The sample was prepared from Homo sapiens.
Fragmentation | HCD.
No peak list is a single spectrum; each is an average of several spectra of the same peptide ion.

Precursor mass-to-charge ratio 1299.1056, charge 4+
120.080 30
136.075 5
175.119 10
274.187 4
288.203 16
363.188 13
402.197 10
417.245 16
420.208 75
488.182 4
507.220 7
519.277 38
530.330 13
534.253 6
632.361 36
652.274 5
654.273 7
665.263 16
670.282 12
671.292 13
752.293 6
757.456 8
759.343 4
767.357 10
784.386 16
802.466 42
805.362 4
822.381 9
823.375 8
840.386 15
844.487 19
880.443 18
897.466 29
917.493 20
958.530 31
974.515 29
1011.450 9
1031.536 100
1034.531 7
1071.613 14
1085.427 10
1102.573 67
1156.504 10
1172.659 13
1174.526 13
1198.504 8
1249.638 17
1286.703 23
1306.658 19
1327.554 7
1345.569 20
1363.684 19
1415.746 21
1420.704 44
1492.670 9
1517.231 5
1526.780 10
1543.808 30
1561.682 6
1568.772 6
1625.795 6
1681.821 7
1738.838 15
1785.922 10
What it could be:
  GM(ox)SAEC(cam)EC(cam)NIKILDVNDNIPYM(ox)EQSSYTIEIQENTLNSNLLEIR 90%
Mods: oxidation on M2, carbamidomethylation on C6, carbamidomethylation on C8 and oxidation on M22 | From protein: Desmoglein-1 (DSG1, Q02413) | Protein's organism: Homo sapiens | Residues whose order the peaks leave open: G1-I29, E30-I31, N39-L40
Assignments: 958.530 y8+ | 1543.808 y13+ | 1286.703 y11+ | 1415.746 y12+ | 1345.569 b12-CH4SO+ | 844.487 y7+ | 288.203 y2+ | 665.263 PYM(ox)EQ internal | 417.245 y3+ | 1071.613 y9+ | 1172.659 y10+ | 530.330 y4+ | 1785.922 y15+ | 1526.780 y13-NH3+ | 175.119 y1+ | 757.456 y6+ | 752.293 PYM(ox)EQS internal | 136.075 Imm-Y